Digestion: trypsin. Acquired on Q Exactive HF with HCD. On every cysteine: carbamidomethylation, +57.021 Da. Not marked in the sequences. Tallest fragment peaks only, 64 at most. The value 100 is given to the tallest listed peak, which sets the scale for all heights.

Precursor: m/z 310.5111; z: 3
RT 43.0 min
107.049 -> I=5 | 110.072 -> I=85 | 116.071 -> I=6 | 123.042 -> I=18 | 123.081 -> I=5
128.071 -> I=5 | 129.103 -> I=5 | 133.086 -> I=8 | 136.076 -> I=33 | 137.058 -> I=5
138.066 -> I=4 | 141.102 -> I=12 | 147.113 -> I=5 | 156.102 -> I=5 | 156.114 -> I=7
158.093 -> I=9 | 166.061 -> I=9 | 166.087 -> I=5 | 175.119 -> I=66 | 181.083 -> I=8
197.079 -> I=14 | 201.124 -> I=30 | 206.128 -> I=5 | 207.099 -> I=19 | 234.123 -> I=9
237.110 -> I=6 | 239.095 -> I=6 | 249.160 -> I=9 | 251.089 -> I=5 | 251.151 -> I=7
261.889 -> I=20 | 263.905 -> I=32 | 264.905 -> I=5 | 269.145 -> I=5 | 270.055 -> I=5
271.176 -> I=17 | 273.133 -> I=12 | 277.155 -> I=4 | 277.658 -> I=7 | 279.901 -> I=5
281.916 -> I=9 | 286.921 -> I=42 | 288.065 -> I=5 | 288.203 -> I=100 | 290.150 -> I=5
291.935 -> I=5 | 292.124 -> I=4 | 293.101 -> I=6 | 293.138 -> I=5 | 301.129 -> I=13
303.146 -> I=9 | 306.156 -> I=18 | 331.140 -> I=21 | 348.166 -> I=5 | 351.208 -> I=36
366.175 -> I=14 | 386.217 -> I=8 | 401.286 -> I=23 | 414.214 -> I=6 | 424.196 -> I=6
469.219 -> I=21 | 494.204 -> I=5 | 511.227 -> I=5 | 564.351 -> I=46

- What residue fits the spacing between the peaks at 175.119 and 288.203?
  The match is leucine or isoleucine (L/I): gap 113.084, residue mass 113.084.

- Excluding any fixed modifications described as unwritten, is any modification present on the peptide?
  No, nothing to report.

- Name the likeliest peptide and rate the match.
  DIHYIIR
Estimated confidence: firm

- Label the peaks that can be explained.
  {"imm. H": 110.072, "imm. Y": 136.076, "y_1-NH3": 158.093, "y_1": 175.119, "a_2": 201.124, "internal YI-CO": 249.160, "internal IH": 251.151, "y_2-NH3": 271.176, "internal HY-CO": 273.133, "internal YI": 277.155, "y_2": 288.203, "internal HY": 301.129, "b_3-H2O": 348.166, "y_5++": 351.208, "b_3": 366.175, "y_3": 401.286, "internal IHY": 414.214, "b_4-H2O": 511.227, "y_4": 564.351}

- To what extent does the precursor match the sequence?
  Computed m/z 310.5116, giving -1.7 ppm error.

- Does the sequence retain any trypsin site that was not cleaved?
  The peptide contains none.

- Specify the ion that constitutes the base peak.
  For m/z 288.203, the assignment is y_2: the last 2 residues (IR), charge 1+.